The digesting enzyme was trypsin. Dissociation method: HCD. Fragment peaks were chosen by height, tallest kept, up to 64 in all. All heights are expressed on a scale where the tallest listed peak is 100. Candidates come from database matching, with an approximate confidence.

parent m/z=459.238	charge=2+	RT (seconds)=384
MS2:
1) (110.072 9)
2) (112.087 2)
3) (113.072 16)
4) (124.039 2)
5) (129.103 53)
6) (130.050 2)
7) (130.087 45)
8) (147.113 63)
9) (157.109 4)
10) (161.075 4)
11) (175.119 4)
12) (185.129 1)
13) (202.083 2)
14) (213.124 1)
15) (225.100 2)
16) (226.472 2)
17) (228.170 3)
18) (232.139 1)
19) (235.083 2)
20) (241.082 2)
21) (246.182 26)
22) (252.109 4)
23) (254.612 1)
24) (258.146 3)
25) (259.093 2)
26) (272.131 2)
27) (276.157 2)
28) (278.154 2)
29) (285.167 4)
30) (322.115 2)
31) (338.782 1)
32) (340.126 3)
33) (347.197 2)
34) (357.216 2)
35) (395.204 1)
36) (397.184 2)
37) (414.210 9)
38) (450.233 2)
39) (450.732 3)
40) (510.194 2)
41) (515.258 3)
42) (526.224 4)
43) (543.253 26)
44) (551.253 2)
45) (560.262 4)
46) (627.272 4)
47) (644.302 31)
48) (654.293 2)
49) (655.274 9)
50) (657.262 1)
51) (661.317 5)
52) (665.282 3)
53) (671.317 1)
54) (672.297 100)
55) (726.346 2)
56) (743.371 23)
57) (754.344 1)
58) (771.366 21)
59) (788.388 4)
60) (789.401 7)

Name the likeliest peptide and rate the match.
1. RQEEEVK 90%

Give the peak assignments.
672.297 [b5]; 147.113 [y1]; 129.103 [y1-18]; 130.087 [y1-17]; 644.302 [a5]; 246.182 [y2]; 543.253 [b4]; 743.371 [a6]; 771.366 [b6]; 414.210 [b3]; 655.274 [b5-17]; 285.167 [b2]; 526.224 [b4-17]; 515.258 [a4]; 228.170 [y2-18]; 397.184 [b3-17]; 357.216 [y3-18]; 450.233 [parent-18(2+)]; 241.082 [internal EE-18]; 259.093 [internal EE]; 112.087 [Imm-R-17]; 272.131 [b4(2+)]; 754.344 [b6-17]

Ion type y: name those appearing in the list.
y1 and y2.

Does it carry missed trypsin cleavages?
1 missed: after R1.

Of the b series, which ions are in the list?
b2, b3, b4, b5 and b6.